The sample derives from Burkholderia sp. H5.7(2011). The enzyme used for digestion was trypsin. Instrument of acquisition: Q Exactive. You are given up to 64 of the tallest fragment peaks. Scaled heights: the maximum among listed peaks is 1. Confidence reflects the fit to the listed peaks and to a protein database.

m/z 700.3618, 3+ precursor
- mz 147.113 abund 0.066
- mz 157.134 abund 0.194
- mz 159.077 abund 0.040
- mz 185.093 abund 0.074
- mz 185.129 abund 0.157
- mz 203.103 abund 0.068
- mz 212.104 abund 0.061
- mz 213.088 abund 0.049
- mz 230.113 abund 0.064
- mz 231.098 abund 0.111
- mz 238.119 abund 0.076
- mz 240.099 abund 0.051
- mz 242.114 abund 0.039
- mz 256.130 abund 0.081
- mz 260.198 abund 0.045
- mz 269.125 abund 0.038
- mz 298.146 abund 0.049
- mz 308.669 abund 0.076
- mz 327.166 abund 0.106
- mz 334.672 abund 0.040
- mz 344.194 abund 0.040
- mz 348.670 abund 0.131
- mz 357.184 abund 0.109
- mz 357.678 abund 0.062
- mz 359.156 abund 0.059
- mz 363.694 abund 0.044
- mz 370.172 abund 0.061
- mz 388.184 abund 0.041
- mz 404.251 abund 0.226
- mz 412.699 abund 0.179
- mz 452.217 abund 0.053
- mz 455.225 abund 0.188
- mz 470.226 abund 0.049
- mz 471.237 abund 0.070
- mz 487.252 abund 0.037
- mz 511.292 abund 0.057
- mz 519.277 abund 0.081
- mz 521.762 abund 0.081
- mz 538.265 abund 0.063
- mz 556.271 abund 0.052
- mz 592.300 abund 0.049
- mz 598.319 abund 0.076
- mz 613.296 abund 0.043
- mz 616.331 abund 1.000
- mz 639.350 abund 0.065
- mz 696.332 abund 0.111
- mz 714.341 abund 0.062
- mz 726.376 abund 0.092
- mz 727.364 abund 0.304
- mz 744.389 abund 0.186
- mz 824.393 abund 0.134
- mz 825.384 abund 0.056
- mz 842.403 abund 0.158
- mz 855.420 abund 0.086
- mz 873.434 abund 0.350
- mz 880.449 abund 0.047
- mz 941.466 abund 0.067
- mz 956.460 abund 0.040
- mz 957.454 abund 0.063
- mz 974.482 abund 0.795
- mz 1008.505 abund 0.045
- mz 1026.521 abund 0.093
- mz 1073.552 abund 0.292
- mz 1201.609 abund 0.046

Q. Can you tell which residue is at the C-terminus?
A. K, that is, lysine.

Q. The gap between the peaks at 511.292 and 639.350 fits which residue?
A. Between the peaks lies a gap of 128.058, matching glutamine (Q), for which the residue mass is 128.059.

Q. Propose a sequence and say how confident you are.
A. LAPSAAQTGTQVTEQPDGSLK
Estimated confidence: almost certain

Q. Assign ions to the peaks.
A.
  147.113 y1
  157.134 a2
  159.077 int. SA
  185.093 int. PS
  185.129 b2
  203.103 int. TE-CO
  212.104 int. QT-H2O
  213.088 int. PD
  230.113 int. QT
  231.098 int. TE
  238.119 int. APS-H2O
  256.130 int. APS
  260.198 y2
  308.669 y6 2+
  327.166 int. APSA
  359.156 int. TEQ
  363.694 y7-H2O 2+
  388.184 int. QTGT
  404.251 y4
  455.225 int. PSAAQ
  470.226 int. PDGSL
  511.292 b6
  519.277 y5
  556.271 int. PSAAQT
  592.300 y11-H2O 2+
  598.319 y6-H2O
  616.331 y6
  639.350 b7
  726.376 y7-H2O
  727.364 y7-NH3
  744.389 y7
  855.420 y8-H2O
  873.434 y8
  880.449 b10-H2O
  957.454 y9-NH3
  974.482 y9
  1008.505 b11-H2O
  1026.521 b11
  1073.552 y10
  1201.609 y11